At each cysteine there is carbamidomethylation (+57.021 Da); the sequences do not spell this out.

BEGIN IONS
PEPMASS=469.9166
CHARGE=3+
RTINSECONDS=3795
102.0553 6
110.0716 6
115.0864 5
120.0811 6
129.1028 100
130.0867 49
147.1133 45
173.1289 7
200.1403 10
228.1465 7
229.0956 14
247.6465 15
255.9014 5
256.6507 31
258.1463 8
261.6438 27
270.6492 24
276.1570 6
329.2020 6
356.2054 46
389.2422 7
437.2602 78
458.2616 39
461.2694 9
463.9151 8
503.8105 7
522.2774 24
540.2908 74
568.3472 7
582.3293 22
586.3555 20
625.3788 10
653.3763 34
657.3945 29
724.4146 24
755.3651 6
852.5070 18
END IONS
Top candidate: ARQPSIAKS(ph)LEK [99%]
Modifications: phosphorylation on S9 | Explained intensity: 87% | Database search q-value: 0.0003 | From protein: Uncharacterized helicase C28H8.3 (C28H8.3, Q09475) | Species: Caenorhabditis elegans | Order not fixed by the main ion series: A1-R2, P4-S5
Ions assigned: 147.1133 = y1, 276.1570 = y2, 389.2422 = y3, 228.1465 = b2, 356.2054 = b3, 540.2908 = b5, 270.6492 = b5²⁺, 653.3763 = b6, 724.4146 = b7, 852.5070 = b8, 129.1028 = y1-H2O, 130.0867 = y1-NH3, 258.1463 = y2-H2O, 458.2616 = y4-H3PO4, 586.3555 = y5-H3PO4, 657.3945 = y6-H3PO4, 329.2020 = y6-H3PO4²⁺, 522.2774 = b5-H2O, 261.6438 = b5-H2O²⁺, 461.2694 = b9-H3PO4²⁺, 582.3293 = b11-H3PO4²⁺, 625.3788 = a6, 437.2602 = precursor-H3PO4³⁺, 463.9151 = precursor-H2O³⁺, 200.1403 = int. AK, 102.0553 = imm E

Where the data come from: Organism: Caenorhabditis elegans. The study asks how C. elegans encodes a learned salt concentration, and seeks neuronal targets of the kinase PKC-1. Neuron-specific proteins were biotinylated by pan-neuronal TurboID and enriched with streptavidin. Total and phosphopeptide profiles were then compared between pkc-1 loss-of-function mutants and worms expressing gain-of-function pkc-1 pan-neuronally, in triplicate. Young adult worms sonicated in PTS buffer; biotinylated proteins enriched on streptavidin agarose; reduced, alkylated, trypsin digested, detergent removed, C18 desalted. Sample conditions: material: whole animals, neuronal proteins labelled by TurboID; genotype: pan-neuronal pkc-1(A160E) gain of function; pan-neuronal TurboID; time: young adult; extract: streptavidin-enriched proteins, phosphopeptides. The peptides come from proteins digested with trypsin. Acquisition: HCD on Q Exactive HF.